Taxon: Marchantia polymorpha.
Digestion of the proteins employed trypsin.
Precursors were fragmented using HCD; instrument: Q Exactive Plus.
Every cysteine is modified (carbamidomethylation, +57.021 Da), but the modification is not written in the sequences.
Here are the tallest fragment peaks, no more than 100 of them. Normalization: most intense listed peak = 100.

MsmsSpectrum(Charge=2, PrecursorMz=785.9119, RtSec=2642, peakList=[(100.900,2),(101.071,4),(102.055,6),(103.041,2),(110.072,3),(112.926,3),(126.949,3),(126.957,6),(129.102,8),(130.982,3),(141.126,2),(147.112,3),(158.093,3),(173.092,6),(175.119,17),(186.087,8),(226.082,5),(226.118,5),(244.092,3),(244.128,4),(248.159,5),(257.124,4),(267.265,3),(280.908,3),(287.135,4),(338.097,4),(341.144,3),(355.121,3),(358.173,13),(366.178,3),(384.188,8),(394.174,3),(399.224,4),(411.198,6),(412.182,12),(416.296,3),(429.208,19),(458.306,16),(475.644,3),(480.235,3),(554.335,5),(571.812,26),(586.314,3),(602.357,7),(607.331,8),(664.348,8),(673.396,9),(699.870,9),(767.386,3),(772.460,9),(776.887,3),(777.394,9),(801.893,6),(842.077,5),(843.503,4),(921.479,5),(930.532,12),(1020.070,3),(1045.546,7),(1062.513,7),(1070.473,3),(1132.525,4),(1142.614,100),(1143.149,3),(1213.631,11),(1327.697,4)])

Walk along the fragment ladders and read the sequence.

The 2+ precursor ion, m/z 785.9119, has neutral mass 1569.809 Da.

y series from the C-terminal end, starting value H2O + H+ (19.018):
y1 175.119: +156.101 = R
y3 416.296: +241.177 = a gap that could be K + L/I
y 602.357: +186.061 = a gap that could be W, or A + D, or E + G
y 673.396: +71.039 = A
y 772.460: +99.064 = V
y 843.503: +71.043 = A
y 930.532: +87.029 = S
y 1045.546: +115.014 = D
y 1142.614: +97.068 = P
y 1327.697: +185.083 = a gap that could be A + N, or G + Q
Taking the last y ion from MH+ leaves 243.12 = a gap that could be D + K, or G + W, or R + S

b-ion ladder, read starting at the N-terminus, from a single proton (1.007):
b2 173.092: +172.085 = a gap that could be A + T
b3 244.128: +71.036 = A
b4 358.173: +114.045 = N
b5 429.208: +71.035 = A

Result: {172.085}ANAPDSAVA{186.061}{241.177}R, incomplete where a mass is shown.

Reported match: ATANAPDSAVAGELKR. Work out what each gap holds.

Gap 172.085 -> AT (172.085)
Gap 186.061 -> GE (186.064)
Gap 241.177 -> LK (241.179)
Whole peptide: calculated 1569.811 Da, measured 1569.809.

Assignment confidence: high
Identified fragments:
| m/z | ion |
|---|---|
| 102.06 | imm(E) |
| 158.09 | y1-17 |
| 173.09 | b2 |
| 175.12 | y1 |
| 186.09 | int AN |
| 226.12 | b3-18 |
| 244.13 | b3 |
| 257.12 | int ANA |
| 287.14 | int TAN |
| 341.14 | b4-17 |
| 358.17 | b4 |
| 411.20 | b5-18 |
| 412.18 | b5-17 |
| 416.30 | y3 |
| 429.21 | b5 |
| 571.81 | y11^2+ |
| 602.36 | y5 |
| 607.33 | y12^2+ |
| 664.35 | y13^2+ |
| 673.40 | y6 |
| 699.87 | y14^2+ |
| 772.46 | y7 |
| 777.39 | precursor-17^2+ |
| 843.50 | y8 |
| 930.53 | y9 |
| 1045.55 | y10 |
| 1142.61 | y11 |
| 1327.70 | y13 |